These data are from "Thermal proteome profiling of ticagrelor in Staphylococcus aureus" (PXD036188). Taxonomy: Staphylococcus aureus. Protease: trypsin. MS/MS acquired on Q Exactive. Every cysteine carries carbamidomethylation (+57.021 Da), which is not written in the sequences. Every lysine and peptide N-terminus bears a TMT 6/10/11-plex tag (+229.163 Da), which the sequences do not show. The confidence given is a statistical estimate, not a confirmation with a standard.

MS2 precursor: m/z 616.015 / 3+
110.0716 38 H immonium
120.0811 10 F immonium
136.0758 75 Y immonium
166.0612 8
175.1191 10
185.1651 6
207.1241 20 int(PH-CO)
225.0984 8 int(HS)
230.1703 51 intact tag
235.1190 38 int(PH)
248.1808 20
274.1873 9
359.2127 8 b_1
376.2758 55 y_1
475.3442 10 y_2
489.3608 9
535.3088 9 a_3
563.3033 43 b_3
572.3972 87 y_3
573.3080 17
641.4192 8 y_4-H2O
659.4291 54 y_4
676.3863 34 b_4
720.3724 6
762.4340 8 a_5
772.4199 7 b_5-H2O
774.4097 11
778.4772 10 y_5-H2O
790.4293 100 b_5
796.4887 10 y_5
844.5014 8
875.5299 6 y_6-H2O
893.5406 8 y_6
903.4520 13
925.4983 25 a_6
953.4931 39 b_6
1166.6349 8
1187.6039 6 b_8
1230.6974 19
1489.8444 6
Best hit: EGFINYPHSPVK 0.99
Molecular formula: C81[13C]8H134N18[15N]2O22
Calculated mass: 1845.0191 Da
Intensity explained: 84%
Cleavages seen: 10 of 11
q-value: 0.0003
Organism: Staphylococcus aureus
Measured neutral mass: 1845.023 Da
Order not fixed by the main ion series: G2-F3